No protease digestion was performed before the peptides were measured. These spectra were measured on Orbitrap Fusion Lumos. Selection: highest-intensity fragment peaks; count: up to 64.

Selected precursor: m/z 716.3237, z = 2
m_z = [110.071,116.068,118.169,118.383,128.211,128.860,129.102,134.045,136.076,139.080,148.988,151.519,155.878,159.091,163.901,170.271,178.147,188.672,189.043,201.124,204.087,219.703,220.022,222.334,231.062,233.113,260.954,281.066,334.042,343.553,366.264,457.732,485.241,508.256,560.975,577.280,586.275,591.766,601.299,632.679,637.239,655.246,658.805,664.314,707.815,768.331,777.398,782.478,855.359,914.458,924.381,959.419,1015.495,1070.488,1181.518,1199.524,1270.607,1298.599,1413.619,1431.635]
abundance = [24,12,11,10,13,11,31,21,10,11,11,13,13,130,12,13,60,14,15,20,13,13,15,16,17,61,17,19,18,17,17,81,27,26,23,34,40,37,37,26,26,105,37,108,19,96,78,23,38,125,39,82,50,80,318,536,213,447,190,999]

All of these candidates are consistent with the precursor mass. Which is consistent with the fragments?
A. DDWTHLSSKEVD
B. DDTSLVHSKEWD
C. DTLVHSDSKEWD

Candidate A, DDWTHLSSKEVD. A count of matched b and y ions gives 18 for A, 5 for B and 3 for C.

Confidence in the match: 99%
Fragment matches: 1431.635 [prec]; 1199.524 [b10]; 1298.599 [b11]; 1181.518 [b10-H2O]; 1270.607 [a11]; 159.091 [immonium W]; 914.458 [y8]; 664.314 [y6]; 655.246 [b5]; 768.331 [b6]; 457.732 [y8 2+]; 1070.488 [b9]; 777.398 [y7]; 233.113 [y2]; 1015.495 [y9]; 924.381 [b8-H2O]; 855.359 [b7]; 601.299 [y10 2+]; 658.805 [y11 2+]; 577.280 [y5]; 508.256 [y9 2+]; 637.239 [b5-H2O]; 110.071 [immonium H]; 134.045 [y1]; 201.124 [int LS]; 707.815 [prec-NH3 2+]; 231.062 [b2]